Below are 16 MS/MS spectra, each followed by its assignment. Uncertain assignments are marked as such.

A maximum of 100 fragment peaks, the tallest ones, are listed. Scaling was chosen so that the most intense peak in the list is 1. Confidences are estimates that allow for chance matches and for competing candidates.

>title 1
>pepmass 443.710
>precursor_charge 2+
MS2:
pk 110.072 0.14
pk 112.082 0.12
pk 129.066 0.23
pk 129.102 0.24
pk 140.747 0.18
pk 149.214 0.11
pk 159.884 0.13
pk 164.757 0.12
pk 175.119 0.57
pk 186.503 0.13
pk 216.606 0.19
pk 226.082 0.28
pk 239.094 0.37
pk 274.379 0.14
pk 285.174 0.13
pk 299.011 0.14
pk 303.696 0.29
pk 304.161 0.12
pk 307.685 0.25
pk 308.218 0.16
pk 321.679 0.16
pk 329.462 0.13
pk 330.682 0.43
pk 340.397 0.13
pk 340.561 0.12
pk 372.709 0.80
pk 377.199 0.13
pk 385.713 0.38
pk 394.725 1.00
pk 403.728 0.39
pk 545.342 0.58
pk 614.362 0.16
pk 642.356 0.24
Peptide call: unassigned

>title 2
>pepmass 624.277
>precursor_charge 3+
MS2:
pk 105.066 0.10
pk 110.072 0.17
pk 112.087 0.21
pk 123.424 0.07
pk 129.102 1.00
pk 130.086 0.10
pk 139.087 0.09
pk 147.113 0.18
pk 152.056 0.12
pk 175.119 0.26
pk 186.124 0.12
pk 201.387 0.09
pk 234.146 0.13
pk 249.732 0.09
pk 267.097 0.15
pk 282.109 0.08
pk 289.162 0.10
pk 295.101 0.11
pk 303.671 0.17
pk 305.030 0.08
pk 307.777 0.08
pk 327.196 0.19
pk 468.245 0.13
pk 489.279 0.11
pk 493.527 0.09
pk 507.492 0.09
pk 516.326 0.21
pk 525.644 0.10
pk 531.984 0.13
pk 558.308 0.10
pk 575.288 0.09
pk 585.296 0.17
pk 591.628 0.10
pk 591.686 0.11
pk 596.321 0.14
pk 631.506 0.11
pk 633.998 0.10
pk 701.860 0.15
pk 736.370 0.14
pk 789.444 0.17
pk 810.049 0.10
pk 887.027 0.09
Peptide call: no reliable match

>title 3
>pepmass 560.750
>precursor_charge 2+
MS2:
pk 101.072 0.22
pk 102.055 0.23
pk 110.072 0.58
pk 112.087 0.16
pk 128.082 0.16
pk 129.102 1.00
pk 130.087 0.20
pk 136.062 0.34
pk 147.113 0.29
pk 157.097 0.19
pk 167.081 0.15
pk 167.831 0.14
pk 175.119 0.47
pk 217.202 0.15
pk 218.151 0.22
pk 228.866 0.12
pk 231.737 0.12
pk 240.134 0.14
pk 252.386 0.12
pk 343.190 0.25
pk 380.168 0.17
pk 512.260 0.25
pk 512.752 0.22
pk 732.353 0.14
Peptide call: none found

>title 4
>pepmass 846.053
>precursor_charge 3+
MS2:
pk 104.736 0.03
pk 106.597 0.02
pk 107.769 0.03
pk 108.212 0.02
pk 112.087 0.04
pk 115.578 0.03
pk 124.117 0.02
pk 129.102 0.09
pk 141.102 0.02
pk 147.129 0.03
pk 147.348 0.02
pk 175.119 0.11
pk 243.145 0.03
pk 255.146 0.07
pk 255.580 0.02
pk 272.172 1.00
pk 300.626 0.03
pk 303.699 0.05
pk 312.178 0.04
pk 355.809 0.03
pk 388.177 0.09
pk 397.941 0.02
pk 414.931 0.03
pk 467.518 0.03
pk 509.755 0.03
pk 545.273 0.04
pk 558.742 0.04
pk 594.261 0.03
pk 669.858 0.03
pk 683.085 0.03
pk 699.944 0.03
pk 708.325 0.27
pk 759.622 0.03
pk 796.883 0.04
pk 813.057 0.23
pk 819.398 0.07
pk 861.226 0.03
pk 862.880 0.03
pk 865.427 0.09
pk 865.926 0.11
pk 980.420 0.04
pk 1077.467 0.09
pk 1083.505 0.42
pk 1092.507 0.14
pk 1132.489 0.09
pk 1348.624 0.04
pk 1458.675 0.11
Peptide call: no reliable match

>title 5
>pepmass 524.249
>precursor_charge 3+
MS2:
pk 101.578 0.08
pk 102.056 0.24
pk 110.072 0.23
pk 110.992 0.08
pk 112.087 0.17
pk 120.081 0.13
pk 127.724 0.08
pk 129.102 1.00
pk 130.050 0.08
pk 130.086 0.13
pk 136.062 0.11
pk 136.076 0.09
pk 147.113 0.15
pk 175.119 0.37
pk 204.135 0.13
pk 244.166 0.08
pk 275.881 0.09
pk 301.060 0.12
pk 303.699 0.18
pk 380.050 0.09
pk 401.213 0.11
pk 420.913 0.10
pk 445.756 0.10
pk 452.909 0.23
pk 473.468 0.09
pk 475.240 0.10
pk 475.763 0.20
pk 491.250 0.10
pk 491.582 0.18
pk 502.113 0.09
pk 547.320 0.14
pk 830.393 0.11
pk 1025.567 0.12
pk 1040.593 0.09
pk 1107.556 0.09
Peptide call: unknown

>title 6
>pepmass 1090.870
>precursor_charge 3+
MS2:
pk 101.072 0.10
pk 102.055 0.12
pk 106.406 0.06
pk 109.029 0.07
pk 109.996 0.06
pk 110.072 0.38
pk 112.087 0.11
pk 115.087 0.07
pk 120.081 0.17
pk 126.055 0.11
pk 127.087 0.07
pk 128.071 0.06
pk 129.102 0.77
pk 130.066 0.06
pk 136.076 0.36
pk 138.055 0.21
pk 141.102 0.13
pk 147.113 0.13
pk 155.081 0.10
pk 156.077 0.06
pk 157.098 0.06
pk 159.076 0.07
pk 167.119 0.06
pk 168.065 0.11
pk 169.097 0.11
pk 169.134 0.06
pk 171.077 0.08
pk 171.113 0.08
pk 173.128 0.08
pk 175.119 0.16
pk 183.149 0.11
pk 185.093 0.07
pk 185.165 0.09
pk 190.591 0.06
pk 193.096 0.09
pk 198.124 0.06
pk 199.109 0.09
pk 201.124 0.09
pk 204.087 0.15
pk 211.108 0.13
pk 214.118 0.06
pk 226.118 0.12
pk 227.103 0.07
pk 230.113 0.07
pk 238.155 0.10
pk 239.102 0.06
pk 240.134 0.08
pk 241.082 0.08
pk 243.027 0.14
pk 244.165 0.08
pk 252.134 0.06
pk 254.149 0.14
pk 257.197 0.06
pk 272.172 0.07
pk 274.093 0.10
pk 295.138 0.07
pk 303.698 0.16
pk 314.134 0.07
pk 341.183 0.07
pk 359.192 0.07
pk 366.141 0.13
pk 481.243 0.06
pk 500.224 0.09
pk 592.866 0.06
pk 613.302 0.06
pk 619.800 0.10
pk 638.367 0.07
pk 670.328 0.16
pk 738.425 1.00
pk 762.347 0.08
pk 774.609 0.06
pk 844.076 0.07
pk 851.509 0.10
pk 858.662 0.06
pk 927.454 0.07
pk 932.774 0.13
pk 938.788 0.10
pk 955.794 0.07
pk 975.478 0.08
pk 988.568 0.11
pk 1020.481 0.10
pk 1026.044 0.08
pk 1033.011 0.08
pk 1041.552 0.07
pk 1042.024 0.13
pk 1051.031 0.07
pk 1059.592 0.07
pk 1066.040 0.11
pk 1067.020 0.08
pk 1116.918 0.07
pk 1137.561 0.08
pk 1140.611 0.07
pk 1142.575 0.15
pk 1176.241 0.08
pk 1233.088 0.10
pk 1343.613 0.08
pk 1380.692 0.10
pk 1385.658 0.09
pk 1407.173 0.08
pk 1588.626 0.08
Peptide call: unknown

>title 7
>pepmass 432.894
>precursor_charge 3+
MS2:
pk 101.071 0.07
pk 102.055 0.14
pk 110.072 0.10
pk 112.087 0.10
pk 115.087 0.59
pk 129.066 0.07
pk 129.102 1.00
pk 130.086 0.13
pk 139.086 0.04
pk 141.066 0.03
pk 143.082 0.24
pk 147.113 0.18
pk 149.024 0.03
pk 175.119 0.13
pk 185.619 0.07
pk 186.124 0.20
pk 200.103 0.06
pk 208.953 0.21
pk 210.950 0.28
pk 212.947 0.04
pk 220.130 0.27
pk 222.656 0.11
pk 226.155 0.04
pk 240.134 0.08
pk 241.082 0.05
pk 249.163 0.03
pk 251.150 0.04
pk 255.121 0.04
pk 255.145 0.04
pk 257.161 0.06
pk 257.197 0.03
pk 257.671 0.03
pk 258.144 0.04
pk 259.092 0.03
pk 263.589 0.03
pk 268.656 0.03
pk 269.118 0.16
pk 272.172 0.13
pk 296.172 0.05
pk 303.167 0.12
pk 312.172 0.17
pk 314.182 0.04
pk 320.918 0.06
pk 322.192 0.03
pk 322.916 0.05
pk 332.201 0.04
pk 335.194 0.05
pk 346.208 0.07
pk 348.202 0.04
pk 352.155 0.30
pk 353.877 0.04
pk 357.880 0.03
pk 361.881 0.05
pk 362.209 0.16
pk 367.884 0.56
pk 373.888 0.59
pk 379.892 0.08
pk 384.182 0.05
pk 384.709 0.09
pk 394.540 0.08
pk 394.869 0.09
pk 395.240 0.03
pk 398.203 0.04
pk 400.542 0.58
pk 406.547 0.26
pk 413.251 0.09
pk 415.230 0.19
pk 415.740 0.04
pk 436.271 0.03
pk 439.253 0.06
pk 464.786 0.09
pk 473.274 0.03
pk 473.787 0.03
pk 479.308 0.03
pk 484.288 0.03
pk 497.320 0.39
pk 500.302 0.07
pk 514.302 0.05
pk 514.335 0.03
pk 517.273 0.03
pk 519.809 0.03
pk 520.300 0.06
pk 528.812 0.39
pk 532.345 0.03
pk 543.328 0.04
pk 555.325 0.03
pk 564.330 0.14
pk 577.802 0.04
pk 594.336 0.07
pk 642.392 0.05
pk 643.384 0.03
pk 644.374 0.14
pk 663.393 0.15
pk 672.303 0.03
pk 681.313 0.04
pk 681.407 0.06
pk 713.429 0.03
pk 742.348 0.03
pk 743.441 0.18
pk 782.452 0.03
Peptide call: AAGAGKVTKS[Phospho]AQK
Probability: 95%
Modifications: phosphorylation on S10
Explained intensity: 34%
Interpreted peaks:
147.11 → y1
346.21 → y3
742.35 → y6
577.80 → y11++
143.08 → b2
200.10 → b3
555.33 → b7
129.10 → y1-H2O
130.09 → y1-NH3
257.16 → y2-H2O
258.14 → y2-NH3
415.23 → y4-H3PO4
543.33 → y5-H3PO4
644.37 → y6-H3PO4
743.44 → y7-H3PO4
436.27 → y8-H3PO4++
464.79 → y9-H3PO4++
500.30 → y10-H3PO4++
528.81 → y11-H3PO4++
564.33 → y12-H3PO4++
115.09 → a2
314.18 → GAGK internal
101.07 → Imm-Q

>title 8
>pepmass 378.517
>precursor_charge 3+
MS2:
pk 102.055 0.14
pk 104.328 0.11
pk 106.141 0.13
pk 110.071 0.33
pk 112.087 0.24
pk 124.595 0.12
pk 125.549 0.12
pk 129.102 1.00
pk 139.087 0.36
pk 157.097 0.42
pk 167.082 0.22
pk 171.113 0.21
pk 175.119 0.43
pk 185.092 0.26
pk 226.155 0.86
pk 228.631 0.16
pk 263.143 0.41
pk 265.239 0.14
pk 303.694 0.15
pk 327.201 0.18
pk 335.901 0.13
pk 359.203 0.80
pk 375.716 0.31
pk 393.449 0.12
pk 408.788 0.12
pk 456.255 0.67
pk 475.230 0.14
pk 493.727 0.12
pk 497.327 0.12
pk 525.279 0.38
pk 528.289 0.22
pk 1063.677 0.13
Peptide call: SPTPKS[Phospho]PPSR
Probability: 99%
Modifications: phosphorylation on S6
Explained intensity: 59%
Interpreted peaks:
175.12 → y1
359.20 → y3
456.26 → y4
228.63 → y4++
475.23 → y8++
185.09 → b2
525.28 → y5-H3PO4
263.14 → y5-H3PO4++
375.72 → y7-H3PO4++
167.08 → b2-H2O
157.10 → a2
226.16 → PK internal
327.20 → TPK internal
112.09 → Imm-R-NH3

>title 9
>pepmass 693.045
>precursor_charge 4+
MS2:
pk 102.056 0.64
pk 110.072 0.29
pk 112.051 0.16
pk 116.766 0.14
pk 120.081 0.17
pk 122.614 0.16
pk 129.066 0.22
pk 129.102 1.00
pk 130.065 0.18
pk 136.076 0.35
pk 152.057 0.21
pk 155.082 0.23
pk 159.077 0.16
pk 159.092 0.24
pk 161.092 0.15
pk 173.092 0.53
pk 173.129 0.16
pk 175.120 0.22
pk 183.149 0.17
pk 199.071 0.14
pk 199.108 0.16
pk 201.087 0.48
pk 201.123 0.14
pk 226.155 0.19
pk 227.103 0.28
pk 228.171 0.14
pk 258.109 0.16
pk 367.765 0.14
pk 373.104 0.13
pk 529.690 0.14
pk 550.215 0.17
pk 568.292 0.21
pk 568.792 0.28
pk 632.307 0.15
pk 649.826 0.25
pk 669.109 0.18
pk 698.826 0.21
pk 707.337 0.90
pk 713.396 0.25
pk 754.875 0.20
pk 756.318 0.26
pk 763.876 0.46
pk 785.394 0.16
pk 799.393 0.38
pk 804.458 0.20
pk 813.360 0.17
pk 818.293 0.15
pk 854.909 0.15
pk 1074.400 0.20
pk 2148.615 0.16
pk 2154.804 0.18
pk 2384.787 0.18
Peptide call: no peptide assigned

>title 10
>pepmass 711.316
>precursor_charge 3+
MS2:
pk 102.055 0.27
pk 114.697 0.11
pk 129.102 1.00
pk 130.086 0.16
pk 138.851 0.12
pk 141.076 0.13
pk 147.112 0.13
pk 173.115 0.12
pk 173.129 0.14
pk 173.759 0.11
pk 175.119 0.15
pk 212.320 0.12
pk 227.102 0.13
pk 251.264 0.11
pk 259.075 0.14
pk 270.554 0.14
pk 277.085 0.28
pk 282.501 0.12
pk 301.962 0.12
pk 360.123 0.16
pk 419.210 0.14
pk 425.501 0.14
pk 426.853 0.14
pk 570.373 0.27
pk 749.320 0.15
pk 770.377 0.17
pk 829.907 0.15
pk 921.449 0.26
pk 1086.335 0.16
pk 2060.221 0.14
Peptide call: no reliable match

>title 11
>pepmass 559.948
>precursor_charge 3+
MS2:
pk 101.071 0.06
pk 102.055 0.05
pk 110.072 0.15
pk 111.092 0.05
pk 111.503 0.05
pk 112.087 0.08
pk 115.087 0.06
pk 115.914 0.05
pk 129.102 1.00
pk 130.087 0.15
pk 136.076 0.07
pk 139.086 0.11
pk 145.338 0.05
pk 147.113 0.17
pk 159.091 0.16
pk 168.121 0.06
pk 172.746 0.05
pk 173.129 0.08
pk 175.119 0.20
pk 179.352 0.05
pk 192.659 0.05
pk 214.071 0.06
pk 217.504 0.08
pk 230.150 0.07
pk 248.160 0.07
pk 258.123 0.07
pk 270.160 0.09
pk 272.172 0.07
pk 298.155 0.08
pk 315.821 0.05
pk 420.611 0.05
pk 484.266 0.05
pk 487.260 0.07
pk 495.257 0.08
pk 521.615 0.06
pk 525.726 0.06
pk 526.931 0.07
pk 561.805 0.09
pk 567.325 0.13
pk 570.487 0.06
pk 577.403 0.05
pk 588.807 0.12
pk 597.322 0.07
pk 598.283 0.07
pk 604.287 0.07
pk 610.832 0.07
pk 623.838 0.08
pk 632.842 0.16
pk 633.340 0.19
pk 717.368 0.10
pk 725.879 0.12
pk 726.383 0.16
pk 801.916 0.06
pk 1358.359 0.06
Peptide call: none found

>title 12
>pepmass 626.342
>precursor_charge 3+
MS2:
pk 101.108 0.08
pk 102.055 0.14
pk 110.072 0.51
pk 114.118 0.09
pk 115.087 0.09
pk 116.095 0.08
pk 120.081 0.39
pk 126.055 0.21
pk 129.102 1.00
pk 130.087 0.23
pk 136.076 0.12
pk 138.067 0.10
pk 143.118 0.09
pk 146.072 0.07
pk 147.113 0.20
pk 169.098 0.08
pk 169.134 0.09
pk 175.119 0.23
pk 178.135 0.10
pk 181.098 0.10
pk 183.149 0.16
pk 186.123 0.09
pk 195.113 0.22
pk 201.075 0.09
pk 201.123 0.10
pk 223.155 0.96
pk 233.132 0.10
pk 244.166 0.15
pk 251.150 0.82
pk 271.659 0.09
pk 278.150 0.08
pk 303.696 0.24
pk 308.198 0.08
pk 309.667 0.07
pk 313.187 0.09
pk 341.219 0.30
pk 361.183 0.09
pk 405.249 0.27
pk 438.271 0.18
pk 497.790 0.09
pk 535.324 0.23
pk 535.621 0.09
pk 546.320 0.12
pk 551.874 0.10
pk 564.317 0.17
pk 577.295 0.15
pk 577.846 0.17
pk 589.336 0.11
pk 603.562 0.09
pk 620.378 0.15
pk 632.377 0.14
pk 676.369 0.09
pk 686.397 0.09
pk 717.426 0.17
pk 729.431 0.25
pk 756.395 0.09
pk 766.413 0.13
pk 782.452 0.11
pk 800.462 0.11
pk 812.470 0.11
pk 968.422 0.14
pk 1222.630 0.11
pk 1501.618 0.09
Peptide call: HLPPPLPSKT[Phospho]PPPPPPK
Probability: 90%
Other possibilities: HLPPPLPS[Phospho]KTPPPPPPK (5%)
The peaks do not settle the modification site.
Modifications: phosphorylation on T10
Explained intensity: 54%
Interpreted peaks (best match):
147.11 → y1
244.17 → y2
341.22 → y3
438.27 → y4
535.32 → y5
632.38 → y6
729.43 → y7
1222.63 → y11
251.15 → b2
271.66 → b5++
129.10 → y1-H2O
130.09 → y1-NH3
812.47 → y8-H3PO4
223.16 → a2
308.20 → LPP internal
313.19 → PSK internal
405.25 → LPPP internal
589.34 → PPPLPS internal
620.38 → PPLPSK internal
101.11 → Imm-K
110.07 → Imm-H

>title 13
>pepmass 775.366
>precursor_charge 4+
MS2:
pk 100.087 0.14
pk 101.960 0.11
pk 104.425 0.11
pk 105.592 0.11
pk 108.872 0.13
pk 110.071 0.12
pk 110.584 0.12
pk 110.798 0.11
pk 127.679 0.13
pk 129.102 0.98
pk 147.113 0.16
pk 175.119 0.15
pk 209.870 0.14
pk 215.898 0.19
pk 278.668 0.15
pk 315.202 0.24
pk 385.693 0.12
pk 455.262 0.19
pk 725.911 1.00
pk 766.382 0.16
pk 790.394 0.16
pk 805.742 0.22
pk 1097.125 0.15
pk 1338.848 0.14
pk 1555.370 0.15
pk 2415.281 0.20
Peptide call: unknown

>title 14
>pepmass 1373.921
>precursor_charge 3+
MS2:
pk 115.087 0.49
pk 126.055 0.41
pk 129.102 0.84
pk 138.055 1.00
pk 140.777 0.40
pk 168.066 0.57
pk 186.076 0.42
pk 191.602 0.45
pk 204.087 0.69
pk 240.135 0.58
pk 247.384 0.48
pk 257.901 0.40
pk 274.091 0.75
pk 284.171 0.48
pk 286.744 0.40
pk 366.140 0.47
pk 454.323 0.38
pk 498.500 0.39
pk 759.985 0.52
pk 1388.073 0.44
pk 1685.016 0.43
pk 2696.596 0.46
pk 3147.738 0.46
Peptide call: no reliable match

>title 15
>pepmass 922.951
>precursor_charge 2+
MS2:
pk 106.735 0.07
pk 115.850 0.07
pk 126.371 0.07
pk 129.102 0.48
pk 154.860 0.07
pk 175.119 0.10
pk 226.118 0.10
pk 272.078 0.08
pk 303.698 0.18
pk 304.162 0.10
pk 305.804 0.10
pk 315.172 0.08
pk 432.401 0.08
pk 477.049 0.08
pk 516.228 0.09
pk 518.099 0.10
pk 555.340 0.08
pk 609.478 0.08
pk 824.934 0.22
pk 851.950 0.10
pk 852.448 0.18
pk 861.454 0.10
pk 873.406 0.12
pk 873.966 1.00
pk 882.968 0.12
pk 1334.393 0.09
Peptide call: none found

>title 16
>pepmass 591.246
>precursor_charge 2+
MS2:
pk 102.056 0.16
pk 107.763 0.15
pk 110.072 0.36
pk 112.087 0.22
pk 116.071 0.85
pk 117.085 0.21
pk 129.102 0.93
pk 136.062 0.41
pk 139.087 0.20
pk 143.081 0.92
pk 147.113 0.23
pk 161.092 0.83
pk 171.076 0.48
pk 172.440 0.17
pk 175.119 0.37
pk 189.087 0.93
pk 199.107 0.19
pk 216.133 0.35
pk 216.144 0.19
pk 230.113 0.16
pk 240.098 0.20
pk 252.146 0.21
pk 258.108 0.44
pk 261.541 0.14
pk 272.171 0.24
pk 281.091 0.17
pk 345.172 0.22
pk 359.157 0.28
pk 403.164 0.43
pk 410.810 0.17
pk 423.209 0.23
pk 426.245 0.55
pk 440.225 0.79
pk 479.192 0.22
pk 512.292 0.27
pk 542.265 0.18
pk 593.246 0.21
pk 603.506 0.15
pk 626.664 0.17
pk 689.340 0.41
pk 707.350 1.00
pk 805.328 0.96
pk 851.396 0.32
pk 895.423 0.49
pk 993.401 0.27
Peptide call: no peptide assigned

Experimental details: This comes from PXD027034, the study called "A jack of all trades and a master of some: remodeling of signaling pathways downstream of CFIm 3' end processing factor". The sample was sourced from Homo sapiens. Instrument: Q Exactive HF.